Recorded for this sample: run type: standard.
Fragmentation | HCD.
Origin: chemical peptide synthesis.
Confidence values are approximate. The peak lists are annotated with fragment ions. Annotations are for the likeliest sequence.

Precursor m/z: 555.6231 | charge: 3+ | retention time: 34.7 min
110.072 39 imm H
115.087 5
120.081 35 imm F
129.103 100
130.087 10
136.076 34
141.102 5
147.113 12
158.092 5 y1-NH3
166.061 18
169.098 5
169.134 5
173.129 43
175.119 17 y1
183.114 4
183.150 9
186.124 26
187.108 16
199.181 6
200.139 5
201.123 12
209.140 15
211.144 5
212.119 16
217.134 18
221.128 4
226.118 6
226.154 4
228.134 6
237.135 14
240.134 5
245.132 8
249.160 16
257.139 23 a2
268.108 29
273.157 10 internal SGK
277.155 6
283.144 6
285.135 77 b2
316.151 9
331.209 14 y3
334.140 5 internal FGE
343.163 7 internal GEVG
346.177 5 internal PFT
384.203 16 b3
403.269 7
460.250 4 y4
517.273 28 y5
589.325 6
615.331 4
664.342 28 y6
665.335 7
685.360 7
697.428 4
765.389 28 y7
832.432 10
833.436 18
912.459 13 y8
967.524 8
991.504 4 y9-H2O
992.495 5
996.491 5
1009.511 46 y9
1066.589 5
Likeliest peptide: FHVSGKPFTFGEVGR, probability 0.99
Elemental formula: C78H113N21O20; Calculated mass: 1663.8471 Da; Explained intensity: 41%; Backbone bonds with an ion: 10 of 14; Precursor neutral mass: 1663.847 Da